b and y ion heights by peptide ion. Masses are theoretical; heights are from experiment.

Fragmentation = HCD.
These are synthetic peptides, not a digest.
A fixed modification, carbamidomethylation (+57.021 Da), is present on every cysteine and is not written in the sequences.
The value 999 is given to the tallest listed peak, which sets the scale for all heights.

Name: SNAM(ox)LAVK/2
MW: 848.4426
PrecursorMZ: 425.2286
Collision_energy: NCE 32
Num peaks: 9
147.113 999 y1
202.082 595 b2
246.181 357 y2
273.119 130 b3
317.218 385 y3
430.302 455 y4
577.338 304 y5
648.375 665 y6
762.418 196 y7

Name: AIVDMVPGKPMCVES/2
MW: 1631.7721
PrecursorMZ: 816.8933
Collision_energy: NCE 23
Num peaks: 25
185.128 68 b2
235.092 28 y2
284.197 55 b3
334.161 19 y3
399.224 65 b4
494.192 11 y4
502.731 10 y9 2+
530.264 304 b5
552.265 9 y10 2+
629.333 410 b6
650.317 10 b12 2+
699.851 16 b13 2+
722.285 69 y6
724.833 9 y13 2+
726.385 16 b7
764.372 32 b14 2+
850.380 9 y7
907.401 28 y8
911.502 12 b9
1004.454 999 y9
1103.522 92 y10
1139.595 12 b11
1234.563 29 y11
1299.626 9 b12
1349.590 43 y12

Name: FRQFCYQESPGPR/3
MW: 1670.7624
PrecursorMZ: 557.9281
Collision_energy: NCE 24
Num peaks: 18
175.119 182 y1
213.627 257 y4 2+
329.193 161 y3
370.171 299 b5 2+
426.246 999 y4
451.703 124 b6 2+
467.225 97 y8 2+
513.278 808 y5
515.732 282 b7 2+
579.304 253 b4
580.253 243 b8 2+
623.769 90 b9 2+
642.321 956 y6
739.334 596 b5
770.379 302 y7
902.398 284 b6
933.442 173 y8
1159.499 88 b8